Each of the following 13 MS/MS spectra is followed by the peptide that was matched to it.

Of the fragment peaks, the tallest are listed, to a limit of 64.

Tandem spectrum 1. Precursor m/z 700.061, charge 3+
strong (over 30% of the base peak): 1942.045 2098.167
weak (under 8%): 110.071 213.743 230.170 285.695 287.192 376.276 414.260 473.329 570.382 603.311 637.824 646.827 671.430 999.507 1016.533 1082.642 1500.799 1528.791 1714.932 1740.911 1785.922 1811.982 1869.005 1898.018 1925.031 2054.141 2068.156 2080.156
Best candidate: (tmt)-GPSGSASSRPGVSATPPK(tmt) (90%)
Modifications: a TMT 6/10/11-plex tag on the N-terminus and a TMT 6/10/11-plex tag on K18
Taxon: Homo sapiens
Labelled peaks: {"y1": 376.28, "y2": 473.33, "y3": 570.38, "y3^2": 285.70, "y4": 671.43, "y9": 1082.64, "y16": 1714.93, "y17": 1811.98, "b1": 287.19, "b9": 1016.53, "b15": 1528.79, "b9-NH3": 999.51, "a15": 1500.80, "parent": 2098.17, "whole tag": 230.17}

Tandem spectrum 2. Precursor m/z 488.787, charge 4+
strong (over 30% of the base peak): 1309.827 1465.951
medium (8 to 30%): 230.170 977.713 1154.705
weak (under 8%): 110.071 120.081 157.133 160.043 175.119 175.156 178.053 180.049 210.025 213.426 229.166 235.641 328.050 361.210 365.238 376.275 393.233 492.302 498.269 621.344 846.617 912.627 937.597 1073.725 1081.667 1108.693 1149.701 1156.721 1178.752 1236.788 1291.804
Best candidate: (tmt)-MHFESGSTLK(tmt)K(tmt) (90%)
Modifications: a TMT 6/10/11-plex tag on the N-terminus, a TMT 6/10/11-plex tag on K10 and a TMT 6/10/11-plex tag on K11
Taxon: Homo sapiens
Labelled peaks: {"y1": 376.28, "y3": 846.62, "y7": 1178.75, "b1": 361.21, "b2": 498.27, "imm. H": 110.07, "imm. F": 120.08, "whole tag": 230.17}

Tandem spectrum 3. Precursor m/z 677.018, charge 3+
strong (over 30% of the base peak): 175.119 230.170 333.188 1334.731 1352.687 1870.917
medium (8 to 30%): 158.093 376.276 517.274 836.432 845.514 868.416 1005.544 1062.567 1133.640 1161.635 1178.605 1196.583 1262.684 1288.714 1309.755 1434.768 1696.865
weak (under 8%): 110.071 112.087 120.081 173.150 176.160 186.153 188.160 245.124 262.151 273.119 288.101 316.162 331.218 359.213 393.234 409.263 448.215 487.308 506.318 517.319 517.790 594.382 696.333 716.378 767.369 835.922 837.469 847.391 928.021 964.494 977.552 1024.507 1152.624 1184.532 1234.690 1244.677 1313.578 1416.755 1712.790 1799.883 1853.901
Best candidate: (tmt)-EK(tmt)EC(cam)GVTATFDASR (99%)
Modifications: a TMT 6/10/11-plex tag on the N-terminus, a TMT 6/10/11-plex tag on K2 and carbamidomethylation on C4
Taxon: Homo sapiens
Labelled peaks: {"y1": 175.12, "y2": 262.15, "y3": 333.19, "y4": 448.22, "y6": 696.33, "y7": 767.37, "y8": 868.42, "y10": 1024.51, "y11": 1184.53, "y12": 1313.58, "y13^2": 835.92, "b1": 359.21, "b3": 845.51, "b4": 1005.54, "b5": 1062.57, "b6": 1161.64, "b7": 1262.68, "b9": 1434.77, "b11": 1696.87, "y1-NH3": 158.09, "y2-NH3": 245.12, "y3-NH3": 316.16, "b7-H2O": 1244.68, "b9-H2O": 1416.76, "a1": 331.22, "a4": 977.55, "a6": 1133.64, "a7": 1234.69, "imm. R-NH3": 112.09, "imm. F": 120.08, "whole tag": 230.17}

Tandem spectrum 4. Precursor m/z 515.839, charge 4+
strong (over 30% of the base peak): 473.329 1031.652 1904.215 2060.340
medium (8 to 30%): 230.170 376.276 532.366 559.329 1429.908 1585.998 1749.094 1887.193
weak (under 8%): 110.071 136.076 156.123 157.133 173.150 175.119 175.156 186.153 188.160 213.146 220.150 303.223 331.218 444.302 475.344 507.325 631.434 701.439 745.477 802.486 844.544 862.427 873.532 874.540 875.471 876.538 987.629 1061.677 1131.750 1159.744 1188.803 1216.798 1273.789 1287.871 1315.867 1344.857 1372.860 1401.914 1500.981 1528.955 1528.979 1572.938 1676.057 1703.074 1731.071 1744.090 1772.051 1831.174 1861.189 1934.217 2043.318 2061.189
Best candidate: (tmt)-TK(tmt)GNK(tmt)VNVGVK(tmt) (90%)
Modifications: a TMT 6/10/11-plex tag on the N-terminus, a TMT 6/10/11-plex tag on K2, a TMT 6/10/11-plex tag on K5 and a TMT 6/10/11-plex tag on K11
Taxon: Homo sapiens
Labelled peaks: {"y1": 376.28, "y2": 475.34, "y3": 532.37, "y4": 631.43, "y5": 745.48, "y6": 844.54, "y9": 1372.86, "b1": 331.22, "b5": 1216.80, "b6": 1315.87, "b7": 1429.91, "b8": 1528.98, "b9": 1586.00, "a1": 303.22, "a5": 1188.80, "a6": 1287.87, "a7": 1401.91, "a8": 1500.98, "parent": 2060.34, "whole tag": 230.17}

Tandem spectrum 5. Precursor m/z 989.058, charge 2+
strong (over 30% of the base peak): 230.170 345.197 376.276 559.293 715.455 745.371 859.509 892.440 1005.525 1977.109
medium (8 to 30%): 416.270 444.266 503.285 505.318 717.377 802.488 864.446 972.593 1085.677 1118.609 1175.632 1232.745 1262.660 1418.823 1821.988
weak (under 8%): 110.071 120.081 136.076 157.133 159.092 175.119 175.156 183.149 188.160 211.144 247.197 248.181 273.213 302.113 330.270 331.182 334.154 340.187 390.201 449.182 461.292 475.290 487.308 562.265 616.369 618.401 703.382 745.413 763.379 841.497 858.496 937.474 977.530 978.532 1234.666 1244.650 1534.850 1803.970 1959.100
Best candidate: (tmt)-DVDWFLLGSPIEK(tmt) (99%)
Modifications: a TMT 6/10/11-plex tag on the N-terminus and a TMT 6/10/11-plex tag on K13
Taxon: Homo sapiens
Labelled peaks: {"y1": 376.28, "y2": 505.32, "y3": 618.40, "y4": 715.46, "y5": 802.49, "y6": 859.51, "y7": 972.59, "y8": 1085.68, "y9": 1232.75, "y10": 1418.82, "b1": 345.20, "b2": 444.27, "b3": 559.29, "b4": 745.37, "b5": 892.44, "b6": 1005.53, "b7": 1118.61, "b8": 1175.63, "b9": 1262.66, "y2-H2O": 487.31, "y6-H2O": 841.50, "b9-H2O": 1244.65, "a2": 416.27, "a4": 717.38, "a5": 864.45, "a6": 977.53, "a9": 1234.67, "parent": 1977.11, "internal PI-CO": 183.15, "internal PI": 211.14, "internal DW": 302.11, "internal WF": 334.15, "internal PIE": 340.19, "internal DWF": 449.18, "internal DWFL": 562.27, "imm. F": 120.08, "imm. W": 159.09, "whole tag": 230.17}

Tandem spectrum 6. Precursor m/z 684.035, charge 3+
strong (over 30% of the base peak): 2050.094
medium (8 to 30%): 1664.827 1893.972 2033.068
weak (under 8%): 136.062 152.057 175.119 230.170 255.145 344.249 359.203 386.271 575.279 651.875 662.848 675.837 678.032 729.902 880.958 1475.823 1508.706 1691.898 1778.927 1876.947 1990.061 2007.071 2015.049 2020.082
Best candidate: (tmt)-RPSSSASTK(tmt)DSESPR (90%)
Modifications: a TMT 6/10/11-plex tag on the N-terminus and a TMT 6/10/11-plex tag on K9
Taxon: Homo sapiens
Labelled peaks: {"y1": 175.12, "y3": 359.20, "y5": 575.28, "y14": 1664.83, "b1": 386.27, "b10": 1475.82, "b12": 1691.90, "b13": 1778.93, "y2-NH3": 255.15, "b10-NH3^2": 729.90, "b13-H2O^2": 880.96, "parent-H2O^3": 678.03, "parent": 2050.09, "whole tag": 230.17}

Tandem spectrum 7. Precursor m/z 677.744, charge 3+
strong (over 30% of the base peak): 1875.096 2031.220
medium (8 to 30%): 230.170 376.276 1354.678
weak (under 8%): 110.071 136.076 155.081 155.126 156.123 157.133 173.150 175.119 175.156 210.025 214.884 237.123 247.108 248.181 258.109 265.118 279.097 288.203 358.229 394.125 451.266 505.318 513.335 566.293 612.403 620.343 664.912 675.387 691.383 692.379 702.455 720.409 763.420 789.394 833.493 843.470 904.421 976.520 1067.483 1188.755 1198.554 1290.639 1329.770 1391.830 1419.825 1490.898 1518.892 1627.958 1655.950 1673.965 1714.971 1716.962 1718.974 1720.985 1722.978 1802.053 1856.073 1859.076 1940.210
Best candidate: (tmt)-K(tmt)DK(tmt)EAC(cam)VHK(tmt) (90%)
Modifications: a TMT 6/10/11-plex tag on the N-terminus, a TMT 6/10/11-plex tag on K1, a TMT 6/10/11-plex tag on K3, carbamidomethylation on C6 and a TMT 6/10/11-plex tag on K9
Taxon: Homo sapiens
Labelled peaks: {"y1": 376.28, "y2": 513.34, "y3": 612.40, "y5": 843.47, "y7": 1329.77, "b2": 702.46, "b4": 1188.76, "b6": 1419.83, "b7": 1518.89, "b8": 1655.95, "a6": 1391.83, "a7": 1490.90, "a8": 1627.96, "parent": 2031.22, "imm. H": 110.07, "whole tag": 230.17}

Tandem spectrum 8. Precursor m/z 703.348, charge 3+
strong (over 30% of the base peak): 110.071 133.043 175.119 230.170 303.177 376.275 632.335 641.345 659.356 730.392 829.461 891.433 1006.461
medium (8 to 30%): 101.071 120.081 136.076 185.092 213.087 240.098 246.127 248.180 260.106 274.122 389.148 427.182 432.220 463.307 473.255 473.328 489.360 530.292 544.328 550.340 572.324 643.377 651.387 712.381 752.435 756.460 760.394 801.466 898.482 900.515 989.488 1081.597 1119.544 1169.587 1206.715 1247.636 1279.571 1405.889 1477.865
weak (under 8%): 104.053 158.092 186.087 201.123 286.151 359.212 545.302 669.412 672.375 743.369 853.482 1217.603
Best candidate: (tmt)-ENVSAVC(cam)LDMQSLEQR (99%)
Modifications: a TMT 6/10/11-plex tag on the N-terminus and carbamidomethylation on C7
Taxon: Homo sapiens
Labelled peaks: {"y1": 175.12, "y2": 303.18, "y3": 432.22, "y4": 545.30, "y5": 632.34, "y6": 760.39, "y7": 891.43, "y8": 1006.46, "y9": 1119.54, "y10": 1279.57, "b1": 359.21, "b2": 473.26, "b3": 572.32, "b4": 659.36, "b5": 730.39, "b6": 829.46, "b7": 989.49, "b9": 1217.60, "y1-NH3": 158.09, "y2-NH3": 286.15, "y6-NH3": 743.37, "b4-H2O": 641.35, "b5-H2O": 712.38, "a3": 544.33, "a6": 801.47, "internal SL": 201.12, "internal C(cam)L-CO": 246.13, "internal VC(cam)": 260.11, "internal C(cam)L": 274.12, "internal C(cam)LD": 389.15, "imm. Q": 101.07, "imm. M": 104.05, "imm. C(cam)": 133.04, "whole tag": 230.17}

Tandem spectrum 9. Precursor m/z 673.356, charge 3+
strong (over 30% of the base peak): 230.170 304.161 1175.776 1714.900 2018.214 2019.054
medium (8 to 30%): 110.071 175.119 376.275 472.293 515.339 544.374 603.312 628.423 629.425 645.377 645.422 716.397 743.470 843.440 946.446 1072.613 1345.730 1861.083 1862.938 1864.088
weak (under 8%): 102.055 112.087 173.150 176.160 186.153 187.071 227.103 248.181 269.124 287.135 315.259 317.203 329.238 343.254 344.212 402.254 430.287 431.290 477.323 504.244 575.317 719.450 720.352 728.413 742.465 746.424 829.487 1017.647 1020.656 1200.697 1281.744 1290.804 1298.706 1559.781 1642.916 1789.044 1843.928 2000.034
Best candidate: (tmt)-NC(cam)VLLSRPEISTDER (99%)
Modifications: a TMT 6/10/11-plex tag on the N-terminus and carbamidomethylation on C2
Taxon: Homo sapiens
Labelled peaks: {"y1": 175.12, "y2": 304.16, "y6": 720.35, "y8": 946.45, "b1": 344.21, "b2": 504.24, "b3": 603.31, "b4": 716.40, "b5": 829.49, "b7": 1072.61, "b9": 1298.71, "b13": 1714.90, "b14": 1843.93, "y2-NH3": 287.14, "a3": 575.32, "imm. E": 102.06, "imm. R-NH3": 112.09, "whole tag": 230.17}

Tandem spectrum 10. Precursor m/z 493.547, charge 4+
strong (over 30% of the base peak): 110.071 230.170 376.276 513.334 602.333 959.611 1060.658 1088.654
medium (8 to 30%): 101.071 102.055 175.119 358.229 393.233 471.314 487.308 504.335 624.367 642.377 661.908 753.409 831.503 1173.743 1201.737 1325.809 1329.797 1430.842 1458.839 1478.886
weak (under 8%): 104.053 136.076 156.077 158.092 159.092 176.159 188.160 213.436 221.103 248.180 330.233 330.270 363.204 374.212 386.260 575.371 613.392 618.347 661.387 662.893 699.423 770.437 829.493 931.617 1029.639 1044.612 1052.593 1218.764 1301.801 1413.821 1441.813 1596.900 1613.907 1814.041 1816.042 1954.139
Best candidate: (tmt)-QIMK(tmt)EIQEHK(tmt) (99%)
Modifications: a TMT 6/10/11-plex tag on the N-terminus, a TMT 6/10/11-plex tag on K4 and a TMT 6/10/11-plex tag on K10
Taxon: Homo sapiens
Labelled peaks: {"y1": 376.28, "y2": 513.33, "y3": 642.38, "y4": 770.44, "b1": 358.23, "b2": 471.31, "b4": 959.61, "b5": 1088.65, "b6": 1201.74, "b7": 1329.80, "b8": 1458.84, "y3-H2O": 624.37, "y4-NH3": 753.41, "b8-NH3": 1441.81, "a1": 330.23, "a4": 931.62, "a5": 1060.66, "a6": 1173.74, "a7": 1301.80, "a8": 1430.84, "internal K(tmt)E": 487.31, "internal MK(tmt)E": 618.35, "imm. Q": 101.07, "imm. E": 102.06, "imm. M": 104.05, "imm. H": 110.07, "whole tag": 230.17}

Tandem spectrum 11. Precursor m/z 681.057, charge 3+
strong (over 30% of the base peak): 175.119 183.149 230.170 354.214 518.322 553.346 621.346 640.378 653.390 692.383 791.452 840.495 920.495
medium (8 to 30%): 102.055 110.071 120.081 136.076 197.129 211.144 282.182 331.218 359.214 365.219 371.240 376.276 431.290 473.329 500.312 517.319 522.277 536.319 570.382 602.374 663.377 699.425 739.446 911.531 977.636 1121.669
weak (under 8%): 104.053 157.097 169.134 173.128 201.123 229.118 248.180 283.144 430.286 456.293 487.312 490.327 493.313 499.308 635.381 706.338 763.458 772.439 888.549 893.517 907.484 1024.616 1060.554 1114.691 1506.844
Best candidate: (tmt)-EYVAVEPLATVSPPLAR (99%)
Modifications: a TMT 6/10/11-plex tag on the N-terminus
Taxon: Homo sapiens
Labelled peaks: {"y1": 175.12, "y4": 456.29, "y5": 553.35, "y6": 640.38, "y7": 739.45, "y8": 840.50, "y9": 911.53, "y10": 1024.62, "y11": 1121.67, "b1": 359.21, "b2": 522.28, "b3": 621.35, "b4": 692.38, "b5": 791.45, "b6": 920.50, "y5-NH3": 536.32, "y9-H2O": 893.52, "a1": 331.22, "a5": 763.46, "internal TV-CO": 173.13, "internal PL-CO": 183.15, "internal TV": 201.12, "internal PL": 211.14, "internal VE": 229.12, "internal PLA": 282.18, "imm. E": 102.06, "imm. Y": 136.08, "whole tag": 230.17}

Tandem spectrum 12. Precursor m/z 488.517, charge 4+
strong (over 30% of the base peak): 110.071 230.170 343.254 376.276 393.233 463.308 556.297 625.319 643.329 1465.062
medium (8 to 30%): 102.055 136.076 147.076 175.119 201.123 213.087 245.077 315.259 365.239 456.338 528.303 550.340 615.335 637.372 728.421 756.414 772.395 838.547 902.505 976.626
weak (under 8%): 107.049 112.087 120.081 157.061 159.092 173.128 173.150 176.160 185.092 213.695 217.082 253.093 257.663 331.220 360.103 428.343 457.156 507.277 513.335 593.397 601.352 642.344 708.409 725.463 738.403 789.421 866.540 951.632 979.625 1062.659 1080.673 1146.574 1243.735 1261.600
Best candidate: (tmt)-LIHPDEDISLEERR (99%)
Modifications: a TMT 6/10/11-plex tag on the N-terminus
Taxon: Homo sapiens
Labelled peaks: {"y1": 175.12, "y2": 331.22, "y6": 789.42, "y7": 902.51, "y9": 1146.57, "y10": 1261.60, "b1": 343.25, "b2": 456.34, "b3": 593.40, "y6-NH3": 772.40, "a1": 315.26, "a2": 428.34, "internal DED": 360.10, "internal PDED": 457.16, "imm. E": 102.06, "imm. H": 110.07, "imm. R-NH3": 112.09, "whole tag": 230.17}

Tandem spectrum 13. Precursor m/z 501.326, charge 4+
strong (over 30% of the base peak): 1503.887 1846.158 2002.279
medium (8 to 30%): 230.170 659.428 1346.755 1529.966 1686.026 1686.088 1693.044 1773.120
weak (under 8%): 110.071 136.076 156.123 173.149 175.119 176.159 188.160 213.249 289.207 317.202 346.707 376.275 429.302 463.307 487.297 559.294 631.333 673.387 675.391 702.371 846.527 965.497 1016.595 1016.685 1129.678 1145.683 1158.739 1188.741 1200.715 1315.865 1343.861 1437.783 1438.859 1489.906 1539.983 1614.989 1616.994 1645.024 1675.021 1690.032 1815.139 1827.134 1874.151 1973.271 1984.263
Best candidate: (tmt)-SPSQK(tmt)K(tmt)PVSK(tmt) (90%)
Modifications: a TMT 6/10/11-plex tag on the N-terminus, a TMT 6/10/11-plex tag on K5, a TMT 6/10/11-plex tag on K6 and a TMT 6/10/11-plex tag on K10
Taxon: Homo sapiens
Labelled peaks: {"y1": 376.28, "y2": 463.31, "y4": 659.43, "y5": 1016.69, "y9": 1686.09, "b1": 317.20, "b6": 1343.86, "b8": 1539.98, "a1": 289.21, "a6": 1315.87, "parent": 2002.28, "whole tag": 230.17}

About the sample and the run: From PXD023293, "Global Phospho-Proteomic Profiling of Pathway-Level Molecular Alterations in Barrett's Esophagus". Sample: Homo sapiens. The digest was prepared with trypsin. Run on Q Exactive HF-X. Charge deconvolution was applied to those fragments whose charge was readable.